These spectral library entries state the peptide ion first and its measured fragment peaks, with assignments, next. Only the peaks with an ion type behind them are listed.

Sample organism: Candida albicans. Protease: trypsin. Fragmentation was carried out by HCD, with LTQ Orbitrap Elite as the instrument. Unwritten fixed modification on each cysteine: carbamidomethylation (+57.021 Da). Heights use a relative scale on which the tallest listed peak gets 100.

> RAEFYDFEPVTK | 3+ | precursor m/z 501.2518
102.056	9	imm(E)
120.082	64	imm(F)
129.103	11	y1-H2O+
130.087	5	y1-NH3+
136.076	100	imm(Y)
147.114	10	y1+
169.134	12	int. PV-CO
197.130	11	int. PV
201.125	3	int. VT
222.646	3	y4++
228.149	3	b2+
230.151	6	y2-H2O+
235.109	10	int. DF-CO
248.162	28	y2+
249.124	4	int. EF-CO
263.104	4	int. DF
277.120	4	int. EF
279.099	4	int. YD
280.167	6	int. PVT-H2O
298.177	9	int. PVT
329.193	7	a3+
340.163	3	b3-NH3+
347.231	4	y3+
357.190	34	b3+
426.273	2	y4-H2O+
444.284	37	y4+
476.264	20	a4+
504.259	44	b4+
555.316	7	y5-H2O+
573.328	4	y5+
639.328	8	a5+
667.324	8	b5+
720.396	7	y6+
765.322	2	b6-NH3+
782.351	27	b6+
835.424	7	y7+
929.423	3	b7+
Confidence in the match: firm, 99%